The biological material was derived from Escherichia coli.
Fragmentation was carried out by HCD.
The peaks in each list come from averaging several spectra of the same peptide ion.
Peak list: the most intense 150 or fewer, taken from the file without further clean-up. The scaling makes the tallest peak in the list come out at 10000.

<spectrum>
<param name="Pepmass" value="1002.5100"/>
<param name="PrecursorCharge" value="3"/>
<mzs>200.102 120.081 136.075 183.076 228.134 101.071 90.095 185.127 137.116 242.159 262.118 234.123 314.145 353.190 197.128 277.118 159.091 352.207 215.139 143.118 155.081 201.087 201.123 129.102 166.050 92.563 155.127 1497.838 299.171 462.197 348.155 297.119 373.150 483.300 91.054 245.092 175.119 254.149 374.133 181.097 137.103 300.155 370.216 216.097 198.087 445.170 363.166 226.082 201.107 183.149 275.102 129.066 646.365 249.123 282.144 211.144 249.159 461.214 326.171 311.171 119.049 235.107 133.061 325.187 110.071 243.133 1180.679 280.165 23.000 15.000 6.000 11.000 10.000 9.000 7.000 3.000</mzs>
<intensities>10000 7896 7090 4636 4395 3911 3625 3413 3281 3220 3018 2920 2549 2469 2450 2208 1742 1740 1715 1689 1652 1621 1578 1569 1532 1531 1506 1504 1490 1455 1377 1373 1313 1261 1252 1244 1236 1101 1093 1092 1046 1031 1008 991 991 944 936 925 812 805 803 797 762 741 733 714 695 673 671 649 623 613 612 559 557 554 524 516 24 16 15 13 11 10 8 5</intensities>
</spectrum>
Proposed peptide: AQNFE(+14.02)AVAQYQFD(+14.02)FGLRPSVAYLQSK
Assignment confidence: 0.30
Competing matches: AQNFEAVAQYQFD(+14.02)FGLR(+14.02)PSVAYLQSK - 0.20; AQNFE(+14.02)AVAQYQFDFGLR(+14.02)PSVAYLQSK - 0.05; something else - 0.45
The peaks do not settle the modification site.
Assignments for the leading candidate:
- imm. Q, 101.071
- imm. F, 120.081
- y1-H2O, 129.102
- imm. Y, 136.075
- b2-NH3, 183.076
- b2, 200.102
- b2 isotope, 201.107
- b3-NH3, 297.119
- VAQ internal, 299.171
- y5-NH3²⁺, 311.171
- b3, 314.145
- AQY internal, 363.166
- b4, 461.214